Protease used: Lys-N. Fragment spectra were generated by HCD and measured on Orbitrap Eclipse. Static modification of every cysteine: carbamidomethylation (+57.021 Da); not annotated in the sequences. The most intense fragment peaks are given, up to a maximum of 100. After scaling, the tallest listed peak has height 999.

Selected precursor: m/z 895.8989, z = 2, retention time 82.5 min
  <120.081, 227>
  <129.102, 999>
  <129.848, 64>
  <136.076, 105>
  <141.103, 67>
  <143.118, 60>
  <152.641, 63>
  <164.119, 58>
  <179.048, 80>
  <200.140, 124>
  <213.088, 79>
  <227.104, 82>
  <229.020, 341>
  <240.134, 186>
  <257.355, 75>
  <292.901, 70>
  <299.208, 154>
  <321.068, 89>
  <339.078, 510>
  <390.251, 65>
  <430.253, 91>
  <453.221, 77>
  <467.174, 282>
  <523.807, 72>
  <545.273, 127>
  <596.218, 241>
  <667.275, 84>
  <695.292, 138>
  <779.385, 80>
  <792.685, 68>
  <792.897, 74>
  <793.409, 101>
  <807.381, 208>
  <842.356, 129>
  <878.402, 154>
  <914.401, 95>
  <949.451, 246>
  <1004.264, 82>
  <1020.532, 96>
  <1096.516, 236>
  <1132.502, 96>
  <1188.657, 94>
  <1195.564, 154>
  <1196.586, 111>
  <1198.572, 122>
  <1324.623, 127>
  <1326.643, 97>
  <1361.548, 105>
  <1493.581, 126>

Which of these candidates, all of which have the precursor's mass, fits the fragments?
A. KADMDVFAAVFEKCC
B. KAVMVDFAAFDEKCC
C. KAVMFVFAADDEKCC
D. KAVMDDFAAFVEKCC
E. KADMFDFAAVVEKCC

D fits best. Matched fragment ions of the b and y series: 11 for A, 10 for B, 10 for C, 17 for D and 9 for E.

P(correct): 0.99
Fragment matches:
m/z 179.048: y1
m/z 339.078: y2
m/z 467.174: y3
m/z 596.218: y4
m/z 695.292: y5
m/z 842.356: y6
m/z 1361.548: y11
m/z 200.140: b2
m/z 299.208: b3
m/z 430.253: b4
m/z 545.273: b5
m/z 807.381: b7
m/z 878.402: b8
m/z 949.451: b9
m/z 1096.516: b10
m/z 1195.564: b11
m/z 1324.623: b12
m/z 321.068: y2-H2O
m/z 120.081: Imm-F